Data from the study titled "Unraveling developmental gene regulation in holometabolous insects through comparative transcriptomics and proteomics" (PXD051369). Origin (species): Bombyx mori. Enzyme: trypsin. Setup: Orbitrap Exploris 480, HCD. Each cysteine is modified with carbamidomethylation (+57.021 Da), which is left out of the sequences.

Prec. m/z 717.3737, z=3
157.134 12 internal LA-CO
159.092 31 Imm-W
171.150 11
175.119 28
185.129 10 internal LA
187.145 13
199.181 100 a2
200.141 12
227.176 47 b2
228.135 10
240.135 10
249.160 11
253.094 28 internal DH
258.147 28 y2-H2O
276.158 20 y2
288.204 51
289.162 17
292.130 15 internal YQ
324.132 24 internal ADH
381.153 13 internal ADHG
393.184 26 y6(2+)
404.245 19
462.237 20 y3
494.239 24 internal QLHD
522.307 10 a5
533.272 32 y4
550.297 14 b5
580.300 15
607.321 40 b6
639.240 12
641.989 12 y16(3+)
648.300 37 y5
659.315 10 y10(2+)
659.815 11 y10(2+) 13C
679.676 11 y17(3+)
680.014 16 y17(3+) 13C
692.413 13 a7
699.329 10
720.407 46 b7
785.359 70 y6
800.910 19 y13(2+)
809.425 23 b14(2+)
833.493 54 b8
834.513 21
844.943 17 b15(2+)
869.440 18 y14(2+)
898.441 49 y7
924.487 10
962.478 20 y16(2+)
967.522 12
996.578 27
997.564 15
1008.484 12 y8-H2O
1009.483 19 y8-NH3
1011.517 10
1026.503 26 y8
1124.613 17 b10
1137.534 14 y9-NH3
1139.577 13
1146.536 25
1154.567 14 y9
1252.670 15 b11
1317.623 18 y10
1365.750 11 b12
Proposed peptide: LLADHGLLYQQLHDAWEK (almost certain)
PTMs: none; Chemical formula: C99H148N26O28; Error: +1.7 ppm; Backbone bonds with an ion: 15 of 17; From protein: Exuperantia (692812, Q2F6A0); Residues: 294-311; Neutral mass: 2149.099 Da